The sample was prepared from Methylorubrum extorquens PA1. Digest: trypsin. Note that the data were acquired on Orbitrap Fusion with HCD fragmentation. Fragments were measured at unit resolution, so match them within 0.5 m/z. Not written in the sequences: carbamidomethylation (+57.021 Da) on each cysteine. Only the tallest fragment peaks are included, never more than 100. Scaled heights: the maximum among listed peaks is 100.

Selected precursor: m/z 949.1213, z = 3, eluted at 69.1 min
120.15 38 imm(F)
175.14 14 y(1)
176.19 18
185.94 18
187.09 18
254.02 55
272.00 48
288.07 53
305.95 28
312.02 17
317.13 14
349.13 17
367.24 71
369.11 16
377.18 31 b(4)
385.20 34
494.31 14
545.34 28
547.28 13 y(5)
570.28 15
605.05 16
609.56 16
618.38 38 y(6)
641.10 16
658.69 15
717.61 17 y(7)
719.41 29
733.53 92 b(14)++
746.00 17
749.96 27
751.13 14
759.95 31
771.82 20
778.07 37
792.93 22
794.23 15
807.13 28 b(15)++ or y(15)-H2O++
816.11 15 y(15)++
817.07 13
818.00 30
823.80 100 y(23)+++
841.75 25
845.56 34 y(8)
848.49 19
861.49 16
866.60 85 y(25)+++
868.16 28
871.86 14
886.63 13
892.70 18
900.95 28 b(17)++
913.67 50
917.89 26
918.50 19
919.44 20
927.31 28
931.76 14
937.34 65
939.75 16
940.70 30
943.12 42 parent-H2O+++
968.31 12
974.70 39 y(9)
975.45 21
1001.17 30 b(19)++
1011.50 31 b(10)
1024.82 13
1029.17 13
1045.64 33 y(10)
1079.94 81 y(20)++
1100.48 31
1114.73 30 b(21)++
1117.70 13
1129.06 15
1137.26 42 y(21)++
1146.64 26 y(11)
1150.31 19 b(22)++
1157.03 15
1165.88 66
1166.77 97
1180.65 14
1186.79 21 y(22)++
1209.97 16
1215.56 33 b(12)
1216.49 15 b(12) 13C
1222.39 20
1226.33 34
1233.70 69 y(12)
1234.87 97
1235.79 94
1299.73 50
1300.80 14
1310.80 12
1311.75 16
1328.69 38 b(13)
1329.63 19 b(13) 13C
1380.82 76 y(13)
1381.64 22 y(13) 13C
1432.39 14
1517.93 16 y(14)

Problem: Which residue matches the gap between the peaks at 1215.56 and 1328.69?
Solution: Gap of 113.13 observed, consistent with residue mass 113.08 for leucine or isoleucine (L/I).

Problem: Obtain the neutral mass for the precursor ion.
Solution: 2844.342 Da = 3 × (m/z − 1.00728).

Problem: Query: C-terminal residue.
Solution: That is arginine (R).

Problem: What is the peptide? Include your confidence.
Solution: {"FTGAPVDHADGFIHFSTAEQVAETAAR": 0.99}

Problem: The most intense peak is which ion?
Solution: The m/z 823.80 peak is y(23)+++, meaning the last 23 residues (PVDHADGFIHFSTAEQVAETAAR), charge 3+.

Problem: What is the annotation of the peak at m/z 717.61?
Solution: Assignment for m/z 717.61: y(7), i.e. the last 7 residues (VAETAAR), charge 1+.

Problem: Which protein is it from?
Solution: DUF952 domain-containing protein (KEC54_12000, A0AAX3WKY2), residues 22 to 48 (other genes whose proteins hold it: 2).

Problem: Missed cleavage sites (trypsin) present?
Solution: No site was missed.